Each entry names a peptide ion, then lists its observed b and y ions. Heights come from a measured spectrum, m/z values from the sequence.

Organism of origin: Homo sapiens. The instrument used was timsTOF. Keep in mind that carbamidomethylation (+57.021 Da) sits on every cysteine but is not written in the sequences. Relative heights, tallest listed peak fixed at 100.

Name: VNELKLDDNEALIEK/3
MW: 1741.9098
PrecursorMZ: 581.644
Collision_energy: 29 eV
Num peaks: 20
214.119 44 b2
276.155 47 y2
343.161 69 b3
389.239 51 y3
502.324 48 y4
573.361 38 y5
621.304 77 b11^2+
644.343 31 y11^2+
700.885 72 y12^2+
702.403 100 y6
765.406 88 y13^2+
798.909 48 b14^2+
816.446 16 y7
822.428 81 y14^2+
931.473 49 y8
1041.521 20 b9
1046.500 18 y9
1159.584 72 y10
1354.685 19 b12
1400.763 37 y12

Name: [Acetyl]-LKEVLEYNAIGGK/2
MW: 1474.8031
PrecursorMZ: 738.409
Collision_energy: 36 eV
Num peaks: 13
374.240 54 y4
413.239 66 b3
445.277 35 y5
512.308 53 b4
559.320 62 y6
625.392 32 b5
722.383 33 y7
754.435 88 b6
851.426 100 y8
964.510 19 y9
1031.541 30 b8
1063.578 77 y10
1192.621 55 y11

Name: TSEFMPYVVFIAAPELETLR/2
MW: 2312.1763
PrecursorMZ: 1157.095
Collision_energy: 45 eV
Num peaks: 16
465.198 93 b4
518.293 57 y4
596.238 28 b5
693.291 84 b6
856.355 34 b7
857.473 58 y7
928.510 100 y8
955.423 87 b8
999.547 40 y9
1054.491 36 b9
1112.631 88 y10
1259.699 36 y11
1314.644 72 b11
1358.768 24 y12
1385.681 57 b12
1456.718 32 b13

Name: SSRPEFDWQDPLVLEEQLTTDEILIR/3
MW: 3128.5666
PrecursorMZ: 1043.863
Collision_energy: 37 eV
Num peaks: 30
288.203 54 y2
331.172 39 b3
401.287 100 y3
514.371 53 y4
557.268 39 b5
624.768 46 b10^2+
643.414 34 y5
673.294 48 b11^2+
729.836 87 b12^2+
758.441 45 y6
779.370 58 b13^2+
786.928 81 y13^2+
819.363 29 b7
835.912 51 b14^2+
859.488 50 y7
900.434 44 b15^2+
960.536 83 y8
964.955 76 b16^2+
1028.984 32 b17^2+
1073.620 36 y9
1085.526 68 b18^2+
1133.501 58 b9
1136.050 63 b19^2+
1201.679 33 y10
1244.087 22 b21^2+
1248.528 34 b10
1365.151 78 b23^2+
1421.693 39 b24^2+
1478.235 22 b25^2+
1557.733 32 b13

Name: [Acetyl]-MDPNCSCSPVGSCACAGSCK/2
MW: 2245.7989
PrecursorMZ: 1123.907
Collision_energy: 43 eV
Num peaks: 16
289.085 94 b2
394.175 73 y3
451.197 74 y4
522.234 70 y5
660.212 67 b5
682.265 68 y6
747.244 40 b6
753.302 100 y7
913.332 28 y8
994.306 52 b8
1000.365 56 y9
1057.386 82 y10
1190.427 42 b10
1253.507 33 y12
1334.481 33 b12
1340.539 39 y13

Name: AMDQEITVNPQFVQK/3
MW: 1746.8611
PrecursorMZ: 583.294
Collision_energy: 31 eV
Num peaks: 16
275.171 54 y2
318.112 45 b3
373.713 100 y6^2+
374.240 30 y3
430.735 100 y7^2+
521.308 59 y4
530.793 63 y9^2+
575.213 90 b5
649.367 32 y5
688.297 46 b6
746.420 57 y6
789.345 39 b7
860.462 57 y7
959.531 27 y8
1060.579 73 y9
1173.663 45 y10

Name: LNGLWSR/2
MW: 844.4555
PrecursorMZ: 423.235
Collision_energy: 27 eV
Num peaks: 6
262.151 23 y2
285.156 12 b3
448.230 19 y3
561.314 100 y4
584.319 20 b5
618.336 15 y5

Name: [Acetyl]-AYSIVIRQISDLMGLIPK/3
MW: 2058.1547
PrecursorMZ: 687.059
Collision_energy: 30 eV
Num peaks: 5
487.277 100 b8^2+
973.539 40 y9
973.547 28 b8
973.561 37 y17^2+
1086.623 43 y10

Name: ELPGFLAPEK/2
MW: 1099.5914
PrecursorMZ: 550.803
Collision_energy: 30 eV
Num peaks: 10
243.134 24 b2
340.187 39 b3
373.208 26 y3
444.245 61 y4
544.277 16 b5
557.329 27 y5
704.398 37 y6
728.398 43 b7
761.419 100 y7
858.472 69 y8

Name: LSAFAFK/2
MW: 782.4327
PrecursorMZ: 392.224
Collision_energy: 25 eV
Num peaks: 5
294.181 60 y2
365.218 100 y3
512.287 88 y4
583.324 91 y5
670.356 83 y6

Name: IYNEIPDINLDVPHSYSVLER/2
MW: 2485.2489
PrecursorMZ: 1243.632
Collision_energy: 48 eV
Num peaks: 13
304.162 100 y2
520.240 27 b4
603.346 57 y5
633.324 70 b5
845.404 32 b7
853.441 42 y7
958.488 16 b8
1072.531 28 b9
1087.553 17 y9
1399.710 31 b12
1414.733 19 y12
1633.822 18 b14
1641.859 29 y14